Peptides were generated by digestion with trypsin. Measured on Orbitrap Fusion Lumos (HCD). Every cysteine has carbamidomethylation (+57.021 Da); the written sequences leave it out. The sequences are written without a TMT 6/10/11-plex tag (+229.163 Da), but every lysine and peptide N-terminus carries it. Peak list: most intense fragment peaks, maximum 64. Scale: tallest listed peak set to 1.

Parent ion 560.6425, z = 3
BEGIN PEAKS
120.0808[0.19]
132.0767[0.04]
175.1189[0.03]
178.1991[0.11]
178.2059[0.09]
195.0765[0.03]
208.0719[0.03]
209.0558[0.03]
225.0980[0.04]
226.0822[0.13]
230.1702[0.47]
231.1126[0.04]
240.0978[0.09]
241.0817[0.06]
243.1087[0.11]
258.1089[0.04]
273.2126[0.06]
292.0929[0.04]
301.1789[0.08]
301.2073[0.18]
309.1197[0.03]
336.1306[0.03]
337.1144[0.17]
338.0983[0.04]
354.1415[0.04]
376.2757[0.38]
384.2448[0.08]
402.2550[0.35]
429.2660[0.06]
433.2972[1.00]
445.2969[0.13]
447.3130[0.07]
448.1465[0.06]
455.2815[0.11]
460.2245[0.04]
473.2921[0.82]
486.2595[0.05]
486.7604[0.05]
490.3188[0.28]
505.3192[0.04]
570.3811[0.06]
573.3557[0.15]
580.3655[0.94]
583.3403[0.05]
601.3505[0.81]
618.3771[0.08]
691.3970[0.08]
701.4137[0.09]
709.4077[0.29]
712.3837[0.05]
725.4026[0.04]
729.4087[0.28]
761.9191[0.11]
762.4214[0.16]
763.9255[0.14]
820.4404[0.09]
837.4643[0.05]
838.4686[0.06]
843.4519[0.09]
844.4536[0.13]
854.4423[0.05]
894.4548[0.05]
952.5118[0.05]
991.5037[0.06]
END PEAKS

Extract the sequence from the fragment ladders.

Given a precursor m/z of 560.6425 and a charge of 3+, the neutral mass equals 1678.906 Da.

With water plus a proton (19.018) as the starting point, the y ladder from the C-terminus reads:
y1 376.2757: +357.2579 = K(+229.16)
y2 433.2972: +57.0215 = G
y3 580.3655: +147.0683 = F
y4 709.4077: +129.0422 = E
y5 837.4643: +128.0566 = Q
Spacing between the final y ion and MH+: 842.45 = an unresolved gap

Take a proton (1.007) as the start and read the b series from the N-terminus:
b1 301.2073: +300.2000 = A with the terminal +229.16
b2 402.2550: +101.0477 = T
b3 473.2921: +71.0371 = A
b4 601.3505: +128.0584 = Q
b5 729.4087: +128.0582 = Q
b6 843.4519: +114.0432 = N

With a calculated mass of 1678.904 Da, ATAQQNQEFGK is the matched peptide.

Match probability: 99%
Matched peaks:
120.08 → imm F
230.17 → whole tag
240.10 → int. QE-18
243.11 → int. QN
258.11 → int. QE
273.21 → a1
301.21 → b1
376.28 → y1
384.24 → b2-18
402.26 → b2
433.30 → y2
445.30 → a3
455.28 → b3-18
473.29 → b3
573.36 → a4
580.37 → y3
583.34 → b4-18
601.35 → b4
691.40 → y4-18
701.41 → a5
709.41 → y4
712.38 → b5-17
729.41 → b5
820.44 → y5-17
837.46 → y5
843.45 → b6